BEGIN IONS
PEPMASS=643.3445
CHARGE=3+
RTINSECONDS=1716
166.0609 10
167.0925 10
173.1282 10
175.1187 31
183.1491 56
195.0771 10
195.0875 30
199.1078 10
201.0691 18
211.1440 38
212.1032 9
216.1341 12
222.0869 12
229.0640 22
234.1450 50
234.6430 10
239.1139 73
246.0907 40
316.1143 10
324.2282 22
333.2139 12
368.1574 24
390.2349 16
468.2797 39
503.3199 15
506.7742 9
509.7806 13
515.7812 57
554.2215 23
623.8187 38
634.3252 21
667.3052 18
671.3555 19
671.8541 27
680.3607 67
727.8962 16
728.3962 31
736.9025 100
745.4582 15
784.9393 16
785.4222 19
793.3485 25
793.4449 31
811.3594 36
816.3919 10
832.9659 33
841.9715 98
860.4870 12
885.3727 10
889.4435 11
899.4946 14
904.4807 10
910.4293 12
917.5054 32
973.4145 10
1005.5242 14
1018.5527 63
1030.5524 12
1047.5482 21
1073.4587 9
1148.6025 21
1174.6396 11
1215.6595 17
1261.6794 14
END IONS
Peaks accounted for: 175.1187: y1; 468.2797: y3; 234.6430: y3++; 1030.5524: y8; 515.7812: y8++; 680.3607: y11++; 736.9025: y12++; 793.4449: y13++; 841.9715: y14++; 246.0907: b2; 506.7742: y8-H2O++; 671.3555: y11-H2O++; 727.8962: y12-H2O++; 728.3962: y12-NH3++; 832.9659: y14-H2O++; 229.0640: b2-NH3; 183.1491: PL-CO internal; 211.1440: PL internal; 212.1032: NP internal; 324.2282: PLL internal; 671.8541: y11-H2O++ isotope
Best match: MNPLLLTDGYKVDHRR
Assignment confidence: 99%
Modified residues: none
Calculated mass: 1927.0098 Da
Error: +1.0 ppm
Bonds covered: 7 of 15
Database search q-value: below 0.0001
From protein: Nicotinamide phosphoribosyltransferase (Fjoh_0745, A5FLZ1)
Position in protein: 1-16
Organism: Flavobacterium johnsoniae
Stretches of unproven order: M1-N2, L6-D8, G9-D13, H14-R15

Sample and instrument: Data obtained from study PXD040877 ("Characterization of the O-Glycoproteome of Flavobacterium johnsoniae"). The sample is from Flavobacterium johnsoniae UW101. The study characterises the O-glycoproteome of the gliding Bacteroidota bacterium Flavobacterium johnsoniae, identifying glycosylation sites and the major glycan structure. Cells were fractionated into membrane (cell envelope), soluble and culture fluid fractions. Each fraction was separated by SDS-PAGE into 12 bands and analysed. Sample conditions: strain: UW101; extract: SDS-PAGE gel bands, trypsin digest. Protein cleavage by trypsin. The instrument was Orbitrap Fusion Lumos.